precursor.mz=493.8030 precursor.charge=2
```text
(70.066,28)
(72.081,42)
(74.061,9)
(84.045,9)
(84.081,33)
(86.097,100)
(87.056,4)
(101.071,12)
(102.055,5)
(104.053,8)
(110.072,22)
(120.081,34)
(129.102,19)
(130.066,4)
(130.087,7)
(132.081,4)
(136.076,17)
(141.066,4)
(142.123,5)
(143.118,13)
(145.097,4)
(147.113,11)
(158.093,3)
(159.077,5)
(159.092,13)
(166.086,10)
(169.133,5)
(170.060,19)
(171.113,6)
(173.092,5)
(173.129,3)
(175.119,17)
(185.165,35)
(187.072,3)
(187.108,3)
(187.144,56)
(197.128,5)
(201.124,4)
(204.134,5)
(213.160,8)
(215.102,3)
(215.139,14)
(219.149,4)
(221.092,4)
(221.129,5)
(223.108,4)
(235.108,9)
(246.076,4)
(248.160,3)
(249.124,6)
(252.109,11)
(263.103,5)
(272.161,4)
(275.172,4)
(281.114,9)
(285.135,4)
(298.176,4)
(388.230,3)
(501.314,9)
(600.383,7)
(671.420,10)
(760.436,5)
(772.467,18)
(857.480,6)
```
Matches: {"TLTAVLNVR": 0.99}
Modified residues: none | Matched intensity: 40% | Backbone bonds with an ion: 6 of 8 | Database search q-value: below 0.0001 | Organism: Staphylococcus aureus | Neutral mass: 985.591 Da | Order taken from the database: T1-L2, N7-V8
Peak labels:
y1	175.119
y3	388.230
y4	501.314
y5	600.383
y6	671.420
y7	772.467
b2	215.139
y1-NH3	158.093
b2-H2O	197.128
b3-H2O	298.176
a1	74.061
a2	187.144
internal TAV	272.161
immonium V	72.081
immonium L/I	86.097
immonium N	87.056

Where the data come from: The origin of the sample is Staphylococcus aureus. The sample: strain: SA191REV (sequence type 239); material: cells; medium: LB. Peptides were produced with trypsin as the protease. The mass spectrometer used for acquisition was Q Exactive HF.